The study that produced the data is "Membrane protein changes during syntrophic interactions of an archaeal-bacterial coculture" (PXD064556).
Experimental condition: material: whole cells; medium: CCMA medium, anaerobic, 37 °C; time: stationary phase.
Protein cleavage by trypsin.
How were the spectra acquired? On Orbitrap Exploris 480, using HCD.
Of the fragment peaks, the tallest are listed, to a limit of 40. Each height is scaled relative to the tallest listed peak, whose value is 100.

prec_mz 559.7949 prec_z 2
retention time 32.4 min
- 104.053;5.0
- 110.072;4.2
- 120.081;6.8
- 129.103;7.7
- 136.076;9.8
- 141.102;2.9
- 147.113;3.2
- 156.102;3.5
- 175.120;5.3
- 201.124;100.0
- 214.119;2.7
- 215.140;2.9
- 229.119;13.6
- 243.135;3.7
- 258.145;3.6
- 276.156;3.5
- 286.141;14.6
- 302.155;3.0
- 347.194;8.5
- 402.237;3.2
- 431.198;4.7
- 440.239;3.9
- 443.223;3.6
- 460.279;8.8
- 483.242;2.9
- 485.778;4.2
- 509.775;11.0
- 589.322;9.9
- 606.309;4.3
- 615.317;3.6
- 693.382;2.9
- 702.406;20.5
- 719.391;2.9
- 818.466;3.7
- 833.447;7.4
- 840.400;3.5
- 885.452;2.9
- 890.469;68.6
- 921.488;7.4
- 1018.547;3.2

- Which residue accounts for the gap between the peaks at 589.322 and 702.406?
  The gap is 113.084, which matches leucine or isoleucine (L/I), residue mass 113.084.

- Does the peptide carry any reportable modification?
  No modification to report.

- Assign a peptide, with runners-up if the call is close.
  1) DIGMLELAEK - almost certain, 99%

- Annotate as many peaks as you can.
  104.053	Imm-M
129.103	y1-18
147.113	y1
201.124	a2
215.140	int LE-28
229.119	b2
243.135	int LE
258.145	a3
276.156	y2
286.141	b3
302.155	int IGM
347.194	y3
431.198	int GMLE
460.279	y4
589.322	y5
702.406	y6
833.447	y7
890.469	y8

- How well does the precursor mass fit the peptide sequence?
  Against the calculated m/z of 559.7917, the error is +5.7 ppm.